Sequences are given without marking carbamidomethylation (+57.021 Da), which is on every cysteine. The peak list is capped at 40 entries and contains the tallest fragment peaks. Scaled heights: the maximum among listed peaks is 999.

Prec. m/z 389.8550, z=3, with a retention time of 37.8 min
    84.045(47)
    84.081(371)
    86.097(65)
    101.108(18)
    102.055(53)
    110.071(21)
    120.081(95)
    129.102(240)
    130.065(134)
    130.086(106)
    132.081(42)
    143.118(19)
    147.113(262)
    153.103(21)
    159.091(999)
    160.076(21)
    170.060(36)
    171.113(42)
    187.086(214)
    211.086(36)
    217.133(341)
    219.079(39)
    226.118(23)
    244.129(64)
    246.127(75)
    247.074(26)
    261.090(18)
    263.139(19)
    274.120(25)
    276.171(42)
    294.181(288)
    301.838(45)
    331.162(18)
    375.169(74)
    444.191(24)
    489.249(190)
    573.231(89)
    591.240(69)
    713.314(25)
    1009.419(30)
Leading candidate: KDMESWPFK, 99%
Mods: none
Elemental formula: C54H78N12O15S
Calculated mass: 1166.5430 Da
Precursor error: +0.1 ppm
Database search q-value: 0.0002
Source protein: non-chaperonin molecular chaperone ATPase (SMACR_04972, A0A8S8ZGD3)
Position in protein: 155-163
Taxon: Sordaria macrospora
Precursor neutral mass: 1166.543 Da
Stretches of unproven order: K1-D2, E4-S5, W6-P7
Annotated peaks: 84.045 -> Imm-E-H2O; 84.081 -> Imm-K-NH3; 101.108 -> a1; 102.055 -> Imm-E; 120.081 -> Imm-F; 129.102 -> y1-H2O; 130.086 -> y1-NH3; 147.113 -> y1; 159.091 -> Imm-W; 219.079 -> int. DM-CO; 226.118 -> b2-H2O; 244.129 -> b2; 247.074 -> int. DM; 261.090 -> int. ME; 274.120 -> int. SW; 276.171 -> y2-H2O; 294.181 -> y2; 375.169 -> b3; 573.231 -> b5-H2O; 591.240 -> b5

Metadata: organism=Sordaria macrospora. Conditions of this sample: strain: R19027 (wild type); genotype: wild type; genome: PRJNA391581; material: mycelium; time: 7 days; medium: BMM liquid medium; method: trypsin digestion, pH 8. Proteolytic enzyme: trypsin.